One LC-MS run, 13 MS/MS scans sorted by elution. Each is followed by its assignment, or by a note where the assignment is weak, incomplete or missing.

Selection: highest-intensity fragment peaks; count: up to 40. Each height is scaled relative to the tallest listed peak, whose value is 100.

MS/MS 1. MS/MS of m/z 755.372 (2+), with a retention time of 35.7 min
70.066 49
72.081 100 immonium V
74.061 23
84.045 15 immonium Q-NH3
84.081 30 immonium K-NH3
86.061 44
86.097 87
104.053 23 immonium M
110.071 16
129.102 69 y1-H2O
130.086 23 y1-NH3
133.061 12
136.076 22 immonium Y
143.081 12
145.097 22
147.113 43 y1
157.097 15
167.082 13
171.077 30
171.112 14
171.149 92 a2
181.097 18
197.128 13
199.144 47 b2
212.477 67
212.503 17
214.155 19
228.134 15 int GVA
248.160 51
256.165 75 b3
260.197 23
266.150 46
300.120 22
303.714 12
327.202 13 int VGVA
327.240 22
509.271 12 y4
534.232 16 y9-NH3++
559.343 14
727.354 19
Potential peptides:
1. VVGVAMNSQDAYQK (45%)
2. something unlisted (55%)

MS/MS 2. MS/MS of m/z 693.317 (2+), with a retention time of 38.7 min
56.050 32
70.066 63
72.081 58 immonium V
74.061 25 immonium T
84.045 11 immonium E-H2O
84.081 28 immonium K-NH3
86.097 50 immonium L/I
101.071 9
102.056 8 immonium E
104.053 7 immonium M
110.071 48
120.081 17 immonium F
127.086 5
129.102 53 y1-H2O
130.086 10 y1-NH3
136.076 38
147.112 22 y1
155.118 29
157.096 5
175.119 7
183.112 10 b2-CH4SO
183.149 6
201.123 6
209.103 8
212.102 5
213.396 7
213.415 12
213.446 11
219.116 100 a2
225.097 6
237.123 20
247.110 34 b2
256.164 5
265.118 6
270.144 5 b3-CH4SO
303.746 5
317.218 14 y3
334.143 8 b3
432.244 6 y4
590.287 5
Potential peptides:
1. M(+15.99)VSGFEDTADGIK (65%)
2. something unlisted (35%)

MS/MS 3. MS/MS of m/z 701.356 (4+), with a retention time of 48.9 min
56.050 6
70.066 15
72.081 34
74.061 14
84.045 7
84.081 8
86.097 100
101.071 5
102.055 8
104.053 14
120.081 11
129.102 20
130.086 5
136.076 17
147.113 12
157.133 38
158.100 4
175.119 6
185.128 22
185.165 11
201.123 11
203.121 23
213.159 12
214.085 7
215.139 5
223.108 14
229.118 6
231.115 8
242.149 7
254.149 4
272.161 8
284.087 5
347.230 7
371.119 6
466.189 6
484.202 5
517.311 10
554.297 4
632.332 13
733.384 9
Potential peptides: no reliable match

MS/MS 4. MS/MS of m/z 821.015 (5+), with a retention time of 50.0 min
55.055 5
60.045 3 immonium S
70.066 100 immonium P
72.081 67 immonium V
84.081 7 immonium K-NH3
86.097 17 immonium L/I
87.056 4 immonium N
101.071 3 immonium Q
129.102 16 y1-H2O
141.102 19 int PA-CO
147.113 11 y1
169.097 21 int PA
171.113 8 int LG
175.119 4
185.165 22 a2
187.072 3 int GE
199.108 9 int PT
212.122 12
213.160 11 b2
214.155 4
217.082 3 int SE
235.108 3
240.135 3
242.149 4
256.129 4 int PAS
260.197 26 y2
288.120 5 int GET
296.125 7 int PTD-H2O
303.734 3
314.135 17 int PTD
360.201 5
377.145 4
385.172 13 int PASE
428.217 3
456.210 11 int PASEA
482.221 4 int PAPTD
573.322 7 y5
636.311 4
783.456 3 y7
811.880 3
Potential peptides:
1. VLGETNHWLKPASEASVPAPTDAASQDGTEEKPLPTDIK at M+1 (55%)
2. something unlisted (45%)

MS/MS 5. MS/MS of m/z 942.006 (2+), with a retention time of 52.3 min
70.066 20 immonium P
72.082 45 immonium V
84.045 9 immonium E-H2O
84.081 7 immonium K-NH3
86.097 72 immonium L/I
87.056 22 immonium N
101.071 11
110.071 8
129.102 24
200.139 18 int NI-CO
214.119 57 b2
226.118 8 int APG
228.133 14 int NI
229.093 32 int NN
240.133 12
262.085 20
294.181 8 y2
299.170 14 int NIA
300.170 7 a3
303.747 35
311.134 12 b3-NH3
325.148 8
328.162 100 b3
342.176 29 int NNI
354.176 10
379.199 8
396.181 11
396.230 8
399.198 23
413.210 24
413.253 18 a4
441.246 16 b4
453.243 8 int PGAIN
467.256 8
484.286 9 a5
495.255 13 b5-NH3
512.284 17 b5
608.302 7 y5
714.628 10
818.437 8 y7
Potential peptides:
1. VNNIAPGAINTPINAEKF (90%)
Modifications: none
Intensity explained: 72%

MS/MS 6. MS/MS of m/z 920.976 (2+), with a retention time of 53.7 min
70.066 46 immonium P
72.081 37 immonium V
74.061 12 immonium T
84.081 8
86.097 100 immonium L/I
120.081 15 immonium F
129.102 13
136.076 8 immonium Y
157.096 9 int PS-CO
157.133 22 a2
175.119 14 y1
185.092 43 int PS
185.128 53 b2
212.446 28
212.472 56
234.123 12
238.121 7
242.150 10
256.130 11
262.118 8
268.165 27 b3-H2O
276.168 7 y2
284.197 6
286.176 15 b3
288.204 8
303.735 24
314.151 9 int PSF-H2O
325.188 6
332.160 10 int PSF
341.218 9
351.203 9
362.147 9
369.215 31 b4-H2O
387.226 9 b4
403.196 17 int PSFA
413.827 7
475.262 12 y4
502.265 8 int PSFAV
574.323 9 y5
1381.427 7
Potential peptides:
1. IATTPSFAVESYVAQTR (85%)
2. something unlisted (15%)
Modifications: none
Intensity explained: 68%

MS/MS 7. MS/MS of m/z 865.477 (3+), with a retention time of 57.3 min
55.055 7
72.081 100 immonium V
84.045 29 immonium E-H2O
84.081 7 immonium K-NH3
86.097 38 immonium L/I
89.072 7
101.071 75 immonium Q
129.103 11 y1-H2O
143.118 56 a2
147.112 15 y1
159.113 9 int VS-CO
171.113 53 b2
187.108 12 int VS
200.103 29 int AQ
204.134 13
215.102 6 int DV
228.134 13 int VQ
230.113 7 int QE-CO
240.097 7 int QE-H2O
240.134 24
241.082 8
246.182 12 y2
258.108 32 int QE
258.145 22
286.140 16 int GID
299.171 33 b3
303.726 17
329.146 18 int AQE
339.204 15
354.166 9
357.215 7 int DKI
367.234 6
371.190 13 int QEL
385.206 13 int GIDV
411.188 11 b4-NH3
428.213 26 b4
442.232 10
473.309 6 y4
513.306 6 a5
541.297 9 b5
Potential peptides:
1. VAQELGIDVVQAEVSPEDKINLVK at M+1 (90%)
Modifications: none
Intensity explained: 83%

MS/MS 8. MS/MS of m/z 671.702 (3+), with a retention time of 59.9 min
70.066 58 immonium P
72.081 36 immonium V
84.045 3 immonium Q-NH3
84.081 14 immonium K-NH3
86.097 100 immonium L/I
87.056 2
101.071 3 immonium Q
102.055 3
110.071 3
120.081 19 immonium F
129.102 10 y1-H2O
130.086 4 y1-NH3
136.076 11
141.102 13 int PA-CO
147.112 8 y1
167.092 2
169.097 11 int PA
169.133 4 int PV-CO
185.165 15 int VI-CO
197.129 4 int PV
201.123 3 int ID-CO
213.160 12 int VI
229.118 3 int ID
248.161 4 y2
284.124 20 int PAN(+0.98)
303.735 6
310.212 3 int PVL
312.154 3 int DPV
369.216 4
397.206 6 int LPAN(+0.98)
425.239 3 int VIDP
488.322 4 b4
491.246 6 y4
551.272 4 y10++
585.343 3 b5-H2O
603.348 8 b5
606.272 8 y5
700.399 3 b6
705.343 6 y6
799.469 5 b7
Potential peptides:
1. KFVIDPVLPAN(+0.98)LVDDQTK (90%)
Modifications: deamidation on N11
Intensity explained: 93%

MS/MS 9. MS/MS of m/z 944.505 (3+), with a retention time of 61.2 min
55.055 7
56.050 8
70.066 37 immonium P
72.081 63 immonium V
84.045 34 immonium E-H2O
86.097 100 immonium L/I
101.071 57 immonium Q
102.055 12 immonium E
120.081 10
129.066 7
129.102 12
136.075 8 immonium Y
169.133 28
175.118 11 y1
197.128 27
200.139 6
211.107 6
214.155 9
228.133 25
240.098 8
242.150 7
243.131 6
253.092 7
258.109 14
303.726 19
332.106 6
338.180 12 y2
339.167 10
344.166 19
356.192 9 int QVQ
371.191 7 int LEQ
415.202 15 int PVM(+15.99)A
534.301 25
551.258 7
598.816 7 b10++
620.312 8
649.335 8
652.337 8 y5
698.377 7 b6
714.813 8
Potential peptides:
1. IADRLEQLEQVQIPVM(+15.99)AIDVTNYR at M+1 (30%)
2. something unlisted (70%)

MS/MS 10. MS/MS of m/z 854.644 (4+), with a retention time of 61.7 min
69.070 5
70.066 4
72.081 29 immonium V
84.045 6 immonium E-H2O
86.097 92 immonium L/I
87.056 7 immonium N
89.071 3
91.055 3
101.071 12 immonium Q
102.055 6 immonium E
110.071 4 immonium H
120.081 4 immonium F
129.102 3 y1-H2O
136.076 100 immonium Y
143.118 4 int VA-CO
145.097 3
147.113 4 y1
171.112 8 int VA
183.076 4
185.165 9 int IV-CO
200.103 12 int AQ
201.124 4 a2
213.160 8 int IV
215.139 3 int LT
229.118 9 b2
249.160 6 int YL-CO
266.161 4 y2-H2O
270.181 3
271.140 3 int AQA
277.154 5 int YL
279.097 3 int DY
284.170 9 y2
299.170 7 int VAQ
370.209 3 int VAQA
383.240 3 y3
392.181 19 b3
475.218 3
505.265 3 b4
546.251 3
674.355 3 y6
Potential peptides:
1. IDYLTADEEDNYIVAQANTELEDDGSFVHK at M+1 (60%)
2. something unlisted (40%)

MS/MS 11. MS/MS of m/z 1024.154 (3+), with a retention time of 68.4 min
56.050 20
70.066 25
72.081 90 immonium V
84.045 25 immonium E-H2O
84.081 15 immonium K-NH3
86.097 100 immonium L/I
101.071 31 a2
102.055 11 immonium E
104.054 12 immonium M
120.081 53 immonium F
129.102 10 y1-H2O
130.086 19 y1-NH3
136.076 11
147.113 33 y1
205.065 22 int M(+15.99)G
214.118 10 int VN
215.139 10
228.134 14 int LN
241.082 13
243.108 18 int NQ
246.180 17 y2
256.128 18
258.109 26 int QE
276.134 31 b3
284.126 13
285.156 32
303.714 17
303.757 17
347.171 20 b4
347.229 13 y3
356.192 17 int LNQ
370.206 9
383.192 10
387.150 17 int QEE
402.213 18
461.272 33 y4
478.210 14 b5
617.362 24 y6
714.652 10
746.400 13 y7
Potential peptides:
1. AGFAMGQGQSLNQVQEEM(+15.99)GMVIEGVNTVK at M+2 (35%)
2. AGFAMGQGQSLNQVQEEMGM(+15.99)VIEGVNTVK at M+2 (35%)
3. AGFAMGQGQSLN(+0.98)QVQEEM(+15.99)GMVIEGVNTVK at M+1 (10%)
4. something unlisted (20%)

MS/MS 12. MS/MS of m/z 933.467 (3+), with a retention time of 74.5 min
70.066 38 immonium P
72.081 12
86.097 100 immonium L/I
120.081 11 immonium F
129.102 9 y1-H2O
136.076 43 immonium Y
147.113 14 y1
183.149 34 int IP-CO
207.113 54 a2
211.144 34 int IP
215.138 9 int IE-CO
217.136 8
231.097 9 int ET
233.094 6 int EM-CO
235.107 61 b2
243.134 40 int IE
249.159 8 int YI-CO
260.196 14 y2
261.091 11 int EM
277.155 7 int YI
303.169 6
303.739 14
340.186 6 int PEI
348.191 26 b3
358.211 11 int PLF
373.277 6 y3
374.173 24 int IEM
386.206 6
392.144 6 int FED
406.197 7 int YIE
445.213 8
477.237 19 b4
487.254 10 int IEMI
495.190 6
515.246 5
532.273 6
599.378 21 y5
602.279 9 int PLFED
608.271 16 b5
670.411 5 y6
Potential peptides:
1. AYIEMIPLFEDFETQYHAPEILK at M+1 (90%)
Modifications: none
Intensity explained: 90%

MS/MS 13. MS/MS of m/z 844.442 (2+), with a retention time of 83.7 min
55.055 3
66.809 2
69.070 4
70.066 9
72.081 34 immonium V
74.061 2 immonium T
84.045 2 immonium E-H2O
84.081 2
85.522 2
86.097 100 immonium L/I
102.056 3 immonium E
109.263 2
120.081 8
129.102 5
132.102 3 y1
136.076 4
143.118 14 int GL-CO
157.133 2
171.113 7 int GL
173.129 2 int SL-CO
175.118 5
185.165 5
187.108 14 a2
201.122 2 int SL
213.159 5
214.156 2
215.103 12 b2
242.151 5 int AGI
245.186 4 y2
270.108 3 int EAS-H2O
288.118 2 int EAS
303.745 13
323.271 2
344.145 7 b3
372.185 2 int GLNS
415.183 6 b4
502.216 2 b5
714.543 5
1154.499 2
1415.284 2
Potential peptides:
1. DVEASLTEGLNSVAGIL (75%)
2. something unlisted (25%)

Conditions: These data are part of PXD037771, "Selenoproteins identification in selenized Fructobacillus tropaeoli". Source species: Fructobacillus tropaeoli. Experimental condition: strain: CRL 2034; material: cell-free extract; medium: MRSf; time: 24 h growth; extract: size-exclusion chromatography selenium peak fraction, trypsin digest. Digestion of the proteins employed trypsin. These are HCD spectra acquired on Q Exactive HF.